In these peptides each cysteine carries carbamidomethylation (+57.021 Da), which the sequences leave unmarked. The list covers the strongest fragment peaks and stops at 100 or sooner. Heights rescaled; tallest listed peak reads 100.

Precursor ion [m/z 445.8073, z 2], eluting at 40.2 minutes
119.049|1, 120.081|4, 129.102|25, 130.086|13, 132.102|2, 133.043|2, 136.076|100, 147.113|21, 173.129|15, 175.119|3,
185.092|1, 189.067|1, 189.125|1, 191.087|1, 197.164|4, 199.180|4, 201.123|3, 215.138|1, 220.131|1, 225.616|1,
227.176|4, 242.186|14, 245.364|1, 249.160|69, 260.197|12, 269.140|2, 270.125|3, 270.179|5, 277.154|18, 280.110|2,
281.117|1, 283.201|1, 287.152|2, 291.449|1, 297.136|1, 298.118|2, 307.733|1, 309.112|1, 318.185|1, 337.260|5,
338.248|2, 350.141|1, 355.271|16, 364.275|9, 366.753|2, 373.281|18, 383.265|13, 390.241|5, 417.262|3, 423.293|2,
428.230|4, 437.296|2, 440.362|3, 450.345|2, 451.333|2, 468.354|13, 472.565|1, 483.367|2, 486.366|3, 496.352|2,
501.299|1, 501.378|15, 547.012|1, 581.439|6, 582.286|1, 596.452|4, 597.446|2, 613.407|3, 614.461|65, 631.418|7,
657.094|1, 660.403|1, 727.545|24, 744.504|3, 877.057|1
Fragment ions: Imm-Y (136.076); a2 (249.160); y5 (614.461); y1-H2O (129.102); y6 (727.545); y1 (147.113); y3 (373.281); b2 (277.154); y3-H2O (355.271); y4 (501.378); y2-H2O (242.186); LLKL internal (468.354); y1-NH3 (130.086); y2 (260.197); y6++ (364.275); b5 (631.418); b3 (390.241); LL-CO internal (199.180); LL internal (227.176); b5-H2O (613.407); b6 (744.504); prec-NH3++ (437.296); y4-H2O (483.367); y5++ (307.733)
Best candidate: YLLKLLK (confidence 99%)
Mods: none
Elemental formula: C45H79N9O9
Theoretical neutral mass: 889.6001 Da
Neutral mass: 889.600 Da
Order taken from the database: none

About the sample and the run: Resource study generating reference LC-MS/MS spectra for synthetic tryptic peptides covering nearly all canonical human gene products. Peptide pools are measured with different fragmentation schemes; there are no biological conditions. Experimental condition: run type: standard. Peptides were fragmented with HCD. The sample consists of synthetic peptides.